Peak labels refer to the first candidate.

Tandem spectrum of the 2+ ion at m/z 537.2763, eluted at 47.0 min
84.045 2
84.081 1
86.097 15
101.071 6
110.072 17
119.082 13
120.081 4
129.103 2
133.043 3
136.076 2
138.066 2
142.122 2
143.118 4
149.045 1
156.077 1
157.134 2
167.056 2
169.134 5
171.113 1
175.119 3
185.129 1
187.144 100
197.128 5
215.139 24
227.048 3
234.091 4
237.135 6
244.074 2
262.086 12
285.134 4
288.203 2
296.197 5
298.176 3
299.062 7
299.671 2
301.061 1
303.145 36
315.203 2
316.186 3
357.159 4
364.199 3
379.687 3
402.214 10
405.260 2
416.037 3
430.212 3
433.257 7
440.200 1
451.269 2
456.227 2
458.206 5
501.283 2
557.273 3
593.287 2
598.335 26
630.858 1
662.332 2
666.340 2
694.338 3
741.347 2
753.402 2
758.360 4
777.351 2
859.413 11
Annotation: y(2) +HF = 303.145; y(3) +V = 402.214; y(4) +V = 501.283; y(5) +P = 598.335; y(5)++ = 299.671; y(6) +C[+57.0215] = 758.360; y(6)++ = 379.687; y(7) +T = 859.413; y(7)++ = 430.212; b(2) +TL = 215.139; b(3) +T = 316.186; y(2)-H2O = 285.134; b(2)-H2O = 197.128; b(3)-H2O = 298.176; b(4)-H2O = 458.206; b(7)-H2O = 753.402; a(2) = 187.144; internal TC[+57.0215]-CO = 234.091; internal VH = 237.135; internal TC[+57.0215]-H2O = 244.074; internal TC[+57.0215] = 262.086; internal PVV = 296.197; internal C[+57.0215]PV = 357.159; internal PVVH = 433.257; internal C[+57.0215]PVV = 456.227; imm. L/I = 86.097; imm. H = 110.072; imm. F = 120.081; imm. C(cam) = 133.043
Shortlist:
#1 TLTC[+57.0215]PVVHF - 99%
PTMs: carbamidomethylation on C4; Chemical formula: C49H76N12O13S; Calculated monoisotopic mass: 1072.5376 Da; Matched intensity: 78%; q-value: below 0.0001; Organism: Frankia alni

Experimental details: Species: Frankia alni ACN14a. The sample: strain: ACN14a. enzyme=trypsin. The instrument used was Q Exactive.